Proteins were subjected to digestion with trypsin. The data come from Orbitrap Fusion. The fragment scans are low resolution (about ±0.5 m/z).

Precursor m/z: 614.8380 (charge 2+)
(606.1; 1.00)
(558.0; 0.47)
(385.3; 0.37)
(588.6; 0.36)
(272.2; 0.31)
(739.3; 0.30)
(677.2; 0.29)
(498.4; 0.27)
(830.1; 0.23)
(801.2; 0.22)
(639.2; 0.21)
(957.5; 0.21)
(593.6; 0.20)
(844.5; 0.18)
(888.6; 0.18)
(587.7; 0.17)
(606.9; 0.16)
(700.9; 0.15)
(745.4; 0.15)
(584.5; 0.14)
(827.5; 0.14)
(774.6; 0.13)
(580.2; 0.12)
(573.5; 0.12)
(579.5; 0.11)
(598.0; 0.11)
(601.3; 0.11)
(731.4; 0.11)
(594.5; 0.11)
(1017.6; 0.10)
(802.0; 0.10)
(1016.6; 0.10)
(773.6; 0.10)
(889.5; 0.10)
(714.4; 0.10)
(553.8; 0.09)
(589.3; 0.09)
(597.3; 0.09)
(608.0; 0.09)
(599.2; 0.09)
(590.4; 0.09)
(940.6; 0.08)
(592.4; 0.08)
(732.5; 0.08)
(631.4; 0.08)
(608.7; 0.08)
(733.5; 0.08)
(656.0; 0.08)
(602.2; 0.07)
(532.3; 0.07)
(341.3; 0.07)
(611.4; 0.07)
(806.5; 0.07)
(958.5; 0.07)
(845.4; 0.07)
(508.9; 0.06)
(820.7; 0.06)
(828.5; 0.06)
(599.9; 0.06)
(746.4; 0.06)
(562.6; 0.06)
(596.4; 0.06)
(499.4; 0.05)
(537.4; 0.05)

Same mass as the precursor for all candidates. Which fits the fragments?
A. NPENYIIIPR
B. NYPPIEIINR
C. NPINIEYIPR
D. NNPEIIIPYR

A - NPENYIIIPR.

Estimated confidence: very high
Annotated peaks: y2 = 272.2; y3 = 385.3; y4 = 498.4; y5 = 611.4; y6 = 774.6; y7 = 888.6; y8 = 1017.6; y9^2+ = 558.0; b3 = 341.3; b6 = 731.4; b7 = 844.5; b8 = 957.5; b5-NH3 = 601.3; b6-NH3 = 714.4; b7-NH3 = 827.5; b8-NH3 = 940.6; precursor-H2O^2+ = 606.1; y4 isotope = 499.4; b7-NH3 isotope = 828.5; b7 isotope = 845.4; y7 isotope = 889.5; b8 isotope = 958.5